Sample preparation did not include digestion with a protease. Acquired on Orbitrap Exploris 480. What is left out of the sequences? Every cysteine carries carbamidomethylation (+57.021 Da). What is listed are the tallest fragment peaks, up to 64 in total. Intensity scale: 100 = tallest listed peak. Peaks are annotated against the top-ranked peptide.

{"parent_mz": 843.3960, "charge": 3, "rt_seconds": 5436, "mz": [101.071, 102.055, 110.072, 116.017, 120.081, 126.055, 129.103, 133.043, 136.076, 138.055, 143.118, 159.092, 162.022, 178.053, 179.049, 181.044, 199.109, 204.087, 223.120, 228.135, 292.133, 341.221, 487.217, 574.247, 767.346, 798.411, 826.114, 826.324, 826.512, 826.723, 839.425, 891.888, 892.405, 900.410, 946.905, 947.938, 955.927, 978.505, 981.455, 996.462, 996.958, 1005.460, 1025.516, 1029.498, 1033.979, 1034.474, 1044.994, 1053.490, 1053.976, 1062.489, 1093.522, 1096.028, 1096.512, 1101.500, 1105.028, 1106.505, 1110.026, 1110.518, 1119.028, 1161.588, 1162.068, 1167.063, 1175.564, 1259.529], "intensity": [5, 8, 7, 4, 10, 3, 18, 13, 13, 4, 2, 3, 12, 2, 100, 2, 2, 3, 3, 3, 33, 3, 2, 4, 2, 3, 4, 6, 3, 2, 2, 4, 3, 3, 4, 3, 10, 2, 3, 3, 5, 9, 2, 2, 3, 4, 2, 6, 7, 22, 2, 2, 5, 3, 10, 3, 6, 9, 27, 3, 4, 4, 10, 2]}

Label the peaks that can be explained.
101.071	imm. Q
102.055	a1
110.072	imm. H
120.081	imm. F
133.043	imm. C(cam)
136.076	imm. Y
159.092	imm. W
179.049	y1
228.135	int. QV
292.133	y2
341.221	int. LQV
487.217	b4
574.247	b5
891.888	b14++
955.927	b15++
996.462	b16-H2O++
996.958	b16-NH3++
1005.460	b16++
1033.979	b17++
1034.474	b17++ isotope
1053.976	b18-NH3++
1062.489	b18++
1110.026	b19-H2O++
1110.518	b19-NH3++
1119.028	b19++
1167.063	b20-NH3++
1175.564	b20++
1259.529	b10

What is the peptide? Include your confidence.
EDKNSPFYYDWHSLQVGGLIC, 99%

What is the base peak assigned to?
The peak at m/z 179.049 belongs to y1, i.e. the last residue (C), charge 1+.

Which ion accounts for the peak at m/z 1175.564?
The ion b20++ gives the peak at m/z 1175.564; it corresponds to the first 20 residues (EDKNSPFYYDWHSLQVGGLI), charge 2+.